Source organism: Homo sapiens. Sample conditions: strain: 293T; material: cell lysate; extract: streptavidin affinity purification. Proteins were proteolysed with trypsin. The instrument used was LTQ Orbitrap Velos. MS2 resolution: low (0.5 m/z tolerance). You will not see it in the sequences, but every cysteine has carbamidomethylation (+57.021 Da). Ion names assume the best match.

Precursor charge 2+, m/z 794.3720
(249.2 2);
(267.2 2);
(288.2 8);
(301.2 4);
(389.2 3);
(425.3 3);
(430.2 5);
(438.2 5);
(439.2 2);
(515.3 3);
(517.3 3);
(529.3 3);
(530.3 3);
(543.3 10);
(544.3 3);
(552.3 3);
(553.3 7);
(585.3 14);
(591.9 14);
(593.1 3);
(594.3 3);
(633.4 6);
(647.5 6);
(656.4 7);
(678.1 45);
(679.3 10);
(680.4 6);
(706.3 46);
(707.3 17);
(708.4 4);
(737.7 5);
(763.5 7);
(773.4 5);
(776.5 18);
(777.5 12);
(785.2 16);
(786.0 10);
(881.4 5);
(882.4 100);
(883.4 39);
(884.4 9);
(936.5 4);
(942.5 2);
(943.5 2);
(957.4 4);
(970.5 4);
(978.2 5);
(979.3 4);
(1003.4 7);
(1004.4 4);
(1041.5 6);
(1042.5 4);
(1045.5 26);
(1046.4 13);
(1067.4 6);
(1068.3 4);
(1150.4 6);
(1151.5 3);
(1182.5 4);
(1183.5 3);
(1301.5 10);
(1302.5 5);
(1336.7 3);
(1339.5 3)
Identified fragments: 438.2 [y3 +PCR[+6.0201]] | 585.3 [y4 +F] | 882.4 [y7 +PAE] | 1045.5 [y8 +Y] | 1182.5 [y9 +H] | 591.9 [y9^2] | 656.4 [y10^2 +E] | 543.3 [b4] | 706.3 [b5 +Y] | 1003.4 [b8 +PAE] | 1150.4 [b9 +F] | 249.2 [a2] | 515.3 [a4] | 544.3 [b4 13C] | 707.3 [b5 13C] | 883.4 [y7 13C] | 1004.4 [b8 13C] | 1046.4 [y8 13C] | 1151.5 [b9 13C] | 1183.5 [y9 13C]
First choice: LYEHYPAEFPCR[+6.0201]
Posterior probability: 99%
Theoretical neutral mass: 1586.7283 Da
Mass error: +0.7 ppm
Intensity explained: 54%
Backbone bonds with an ion: 6 of 11
Source protein: Probable helicase with zinc finger domain (HELZ, P42694)
Stretches of unproven order: L1-Y2, P6-E8, P10-R12